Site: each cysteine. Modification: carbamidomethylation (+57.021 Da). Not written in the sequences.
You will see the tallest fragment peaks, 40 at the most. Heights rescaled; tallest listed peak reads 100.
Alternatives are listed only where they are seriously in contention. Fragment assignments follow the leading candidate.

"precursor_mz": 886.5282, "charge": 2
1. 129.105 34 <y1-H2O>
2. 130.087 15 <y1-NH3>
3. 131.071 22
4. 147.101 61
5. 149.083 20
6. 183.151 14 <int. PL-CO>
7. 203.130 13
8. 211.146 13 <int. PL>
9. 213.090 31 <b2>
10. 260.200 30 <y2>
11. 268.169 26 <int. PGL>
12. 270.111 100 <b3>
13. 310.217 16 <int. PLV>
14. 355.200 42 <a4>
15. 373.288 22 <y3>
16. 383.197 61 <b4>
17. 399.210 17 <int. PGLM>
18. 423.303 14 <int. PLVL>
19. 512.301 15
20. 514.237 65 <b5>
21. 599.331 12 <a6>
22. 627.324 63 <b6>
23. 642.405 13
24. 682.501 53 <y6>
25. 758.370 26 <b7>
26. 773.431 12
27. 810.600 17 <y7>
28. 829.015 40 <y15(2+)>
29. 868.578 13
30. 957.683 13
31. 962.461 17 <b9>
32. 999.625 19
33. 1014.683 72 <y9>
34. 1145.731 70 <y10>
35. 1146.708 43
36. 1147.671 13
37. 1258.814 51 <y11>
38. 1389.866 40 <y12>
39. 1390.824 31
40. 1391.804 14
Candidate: DPGLMLMGFKPLVLLK (confident, 99%)
Modifications: none | Chemical formula: C84H142N18O19S2 | Intensity explained: 76% | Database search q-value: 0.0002 | Source protein: X-ray repair cross-complementing protein 6 (XRCC6, P12956) | Location: 342-357 | Organism: Homo sapiens | Neutral mass: 1771.042 Da | Cleavage: one end was not made by the enzyme | Residues whose order the peaks leave open: G8-F9, P11-V13, L15-K16

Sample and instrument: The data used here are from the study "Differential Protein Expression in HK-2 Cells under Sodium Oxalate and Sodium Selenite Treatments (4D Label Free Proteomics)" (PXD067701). The biological material was derived from Homo sapiens. The sample: strain: HK-2; material: cells. The proteins had been digested by trypsin. Instrument used: Q Exactive. Fragmentation used: HCD.